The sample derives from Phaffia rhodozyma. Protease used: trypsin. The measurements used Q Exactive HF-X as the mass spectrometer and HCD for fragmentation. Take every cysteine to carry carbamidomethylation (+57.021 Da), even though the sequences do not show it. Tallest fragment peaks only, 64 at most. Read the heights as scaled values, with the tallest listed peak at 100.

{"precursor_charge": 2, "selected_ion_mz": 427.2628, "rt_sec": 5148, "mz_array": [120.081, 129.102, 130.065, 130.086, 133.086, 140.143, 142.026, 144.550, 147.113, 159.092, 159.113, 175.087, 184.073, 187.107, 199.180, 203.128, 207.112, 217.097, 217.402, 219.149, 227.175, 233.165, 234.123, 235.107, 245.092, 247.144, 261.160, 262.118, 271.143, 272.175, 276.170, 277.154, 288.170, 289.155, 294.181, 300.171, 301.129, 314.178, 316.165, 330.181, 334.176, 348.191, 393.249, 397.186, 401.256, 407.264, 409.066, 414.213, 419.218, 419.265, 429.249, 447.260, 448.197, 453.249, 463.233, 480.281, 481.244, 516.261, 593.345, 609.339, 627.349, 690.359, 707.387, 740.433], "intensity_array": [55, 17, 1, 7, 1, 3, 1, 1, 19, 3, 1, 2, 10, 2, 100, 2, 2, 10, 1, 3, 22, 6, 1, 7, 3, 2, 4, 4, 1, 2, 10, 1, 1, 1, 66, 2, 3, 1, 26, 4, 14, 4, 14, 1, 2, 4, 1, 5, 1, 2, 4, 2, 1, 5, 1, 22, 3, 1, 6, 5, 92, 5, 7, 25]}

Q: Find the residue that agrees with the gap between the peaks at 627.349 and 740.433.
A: It works out to 113.084, which fits leucine or isoleucine (L/I) (residue mass 113.084).

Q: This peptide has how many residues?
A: 7 amino acid residues.

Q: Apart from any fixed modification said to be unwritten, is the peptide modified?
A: Nope.

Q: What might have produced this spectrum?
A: LLFSVFK - 0.99

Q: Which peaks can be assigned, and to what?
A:
m/z 120.081: imm. F
m/z 129.102: y1-H2O
m/z 130.086: y1-NH3
m/z 147.113: y1
m/z 159.113: internal SV-CO
m/z 187.107: internal SV
m/z 199.180: a2
m/z 207.112: internal FS-CO
m/z 217.097: internal FS-H2O
m/z 219.149: internal VF-CO
m/z 227.175: b2
m/z 233.165: internal LF-CO
m/z 235.107: internal FS
m/z 247.144: internal VF
m/z 261.160: internal LF
m/z 276.170: y2-H2O
m/z 277.154: y2-NH3
m/z 294.181: y2
m/z 314.178: y5²⁺
m/z 316.165: internal FSV-H2O
m/z 330.181: internal LFS-H2O
m/z 334.176: internal FSV
m/z 348.191: internal LFS
m/z 393.249: y3
m/z 447.260: internal LFSV
m/z 480.281: y4
m/z 481.244: internal FSVF
m/z 609.339: y5-H2O
m/z 627.349: y5
m/z 740.433: y6

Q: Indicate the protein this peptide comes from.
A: U6 snrna-associated sm-like protein lsm2 (A0A0F7SJU2), residues 2 to 8.

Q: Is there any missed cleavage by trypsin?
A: None present.

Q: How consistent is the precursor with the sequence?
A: The error is +0.1 ppm relative to the theoretical m/z of 427.2627.

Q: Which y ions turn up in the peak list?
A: y1, y2, y3, y4, y5 and y6.